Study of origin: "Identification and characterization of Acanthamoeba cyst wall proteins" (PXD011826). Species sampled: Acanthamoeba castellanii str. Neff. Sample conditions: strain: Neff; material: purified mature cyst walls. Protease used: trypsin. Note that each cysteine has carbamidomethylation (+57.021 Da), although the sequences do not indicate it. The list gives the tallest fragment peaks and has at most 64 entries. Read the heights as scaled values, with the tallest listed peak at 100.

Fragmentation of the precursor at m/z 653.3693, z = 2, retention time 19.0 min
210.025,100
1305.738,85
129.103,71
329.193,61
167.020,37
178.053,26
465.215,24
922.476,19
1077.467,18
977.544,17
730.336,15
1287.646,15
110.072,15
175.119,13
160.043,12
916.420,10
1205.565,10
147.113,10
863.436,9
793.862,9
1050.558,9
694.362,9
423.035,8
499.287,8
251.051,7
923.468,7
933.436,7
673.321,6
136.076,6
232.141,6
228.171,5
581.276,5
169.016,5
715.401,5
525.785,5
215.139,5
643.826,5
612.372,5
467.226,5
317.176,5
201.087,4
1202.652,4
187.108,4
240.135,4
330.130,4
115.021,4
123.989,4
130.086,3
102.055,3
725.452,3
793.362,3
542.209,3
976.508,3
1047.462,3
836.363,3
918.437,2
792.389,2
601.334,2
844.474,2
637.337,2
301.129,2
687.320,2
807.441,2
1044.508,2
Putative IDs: {"GVVKDIIHDPGR": "99%"}
Precursor error: +3.0 ppm; From protein: 60S ribosomal protein L2 (ACA1_265570, L8H292); Residues: 43-54; Protein's organism: Acanthamoeba castellanii; Measured neutral mass: 1304.724 Da
Ion assignments: 129.103: a2, 329.193: y3, 922.476: y8, 977.544: b9, 110.072: H immonium, 175.119: y1, 1050.558: y9, 694.362: y6, 499.287: b5, 232.141: y2, 228.171: a3, 581.276: y5, 525.785: y9(2+), 612.372: b6, 725.452: b7, 807.441: y7